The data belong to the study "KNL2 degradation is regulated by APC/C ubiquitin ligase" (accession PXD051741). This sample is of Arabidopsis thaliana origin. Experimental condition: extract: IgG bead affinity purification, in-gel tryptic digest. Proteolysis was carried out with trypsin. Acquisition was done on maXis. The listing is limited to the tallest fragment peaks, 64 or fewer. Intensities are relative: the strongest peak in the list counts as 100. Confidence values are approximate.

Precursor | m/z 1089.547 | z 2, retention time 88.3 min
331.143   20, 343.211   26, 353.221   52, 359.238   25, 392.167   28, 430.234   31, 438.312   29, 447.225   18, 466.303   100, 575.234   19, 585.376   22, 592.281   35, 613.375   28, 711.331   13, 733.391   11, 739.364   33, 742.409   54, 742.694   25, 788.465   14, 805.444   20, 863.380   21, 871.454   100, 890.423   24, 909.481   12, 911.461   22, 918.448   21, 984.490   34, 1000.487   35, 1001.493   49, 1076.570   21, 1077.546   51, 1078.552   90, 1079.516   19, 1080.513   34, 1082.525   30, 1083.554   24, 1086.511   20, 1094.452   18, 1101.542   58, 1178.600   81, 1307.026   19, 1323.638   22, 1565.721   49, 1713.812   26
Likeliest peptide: [Delta:H(2)C(2)]-VLNIFEEETPQIFSLC[Carbamidomethyl]GR
ID confidence: high, 90%
Calculated monoisotopic mass: 2177.0827 Da | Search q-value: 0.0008 | Neutral mass: 2177.079 Da
Marked peaks: internal-LC[Carbamidomethyl]G = 331.143 | b3 = 353.221 | y3 = 392.167 | b4 = 466.303 | a5 = 585.376 | y5 = 592.281 | b5 = 613.375 | y6 = 739.364 | b6 = 742.409 | b7 = 871.454 | b8 = 1000.487 | y9 = 1077.546 | b9-H2O = 1083.554 | b9 = 1101.542 | y10 = 1178.600 | y13 = 1565.721